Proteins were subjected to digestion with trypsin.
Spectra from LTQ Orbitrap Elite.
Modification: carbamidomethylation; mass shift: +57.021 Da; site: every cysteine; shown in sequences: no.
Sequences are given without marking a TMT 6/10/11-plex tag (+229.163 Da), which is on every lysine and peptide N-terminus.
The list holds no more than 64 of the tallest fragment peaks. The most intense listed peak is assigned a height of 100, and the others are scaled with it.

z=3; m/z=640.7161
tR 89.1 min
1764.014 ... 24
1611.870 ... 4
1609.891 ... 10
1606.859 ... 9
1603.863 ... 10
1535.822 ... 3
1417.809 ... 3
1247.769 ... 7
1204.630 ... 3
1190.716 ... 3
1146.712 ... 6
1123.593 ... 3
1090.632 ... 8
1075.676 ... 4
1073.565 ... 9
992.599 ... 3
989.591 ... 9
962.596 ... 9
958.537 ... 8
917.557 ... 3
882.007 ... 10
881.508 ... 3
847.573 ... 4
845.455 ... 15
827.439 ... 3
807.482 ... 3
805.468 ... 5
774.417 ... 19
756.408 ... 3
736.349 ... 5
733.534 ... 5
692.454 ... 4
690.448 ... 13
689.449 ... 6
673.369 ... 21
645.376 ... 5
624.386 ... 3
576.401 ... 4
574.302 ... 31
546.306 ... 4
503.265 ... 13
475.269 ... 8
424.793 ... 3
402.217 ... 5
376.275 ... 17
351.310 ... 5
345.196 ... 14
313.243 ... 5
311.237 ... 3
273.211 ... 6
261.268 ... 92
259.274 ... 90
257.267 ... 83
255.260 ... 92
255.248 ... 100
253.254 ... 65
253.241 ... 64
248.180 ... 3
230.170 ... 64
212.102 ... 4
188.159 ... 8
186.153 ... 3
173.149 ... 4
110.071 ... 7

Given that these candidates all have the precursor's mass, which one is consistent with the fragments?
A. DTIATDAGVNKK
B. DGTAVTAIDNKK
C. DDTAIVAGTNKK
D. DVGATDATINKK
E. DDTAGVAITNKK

Candidate B, DGTAVTAIDNKK. Count the b and y ions that match: 5 for A, 17 for B, 5 for C, 8 for D and 5 for E.

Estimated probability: 0.99
Annotation: {"230.170": "intact tag", "345.196": "b1", "376.275": "y1", "402.217": "b2", "475.269": "a3", "503.265": "b3", "546.306": "a4", "574.302": "b4", "624.386": "y7++", "645.376": "a5", "673.369": "b5", "733.534": "y2", "756.408": "b6-H2O", "774.417": "b6", "827.439": "b7-H2O", "845.455": "b7", "847.573": "y3", "958.537": "b8", "962.596": "y4", "1073.565": "b9", "1075.676": "y5", "1146.712": "y6", "1247.769": "y7"}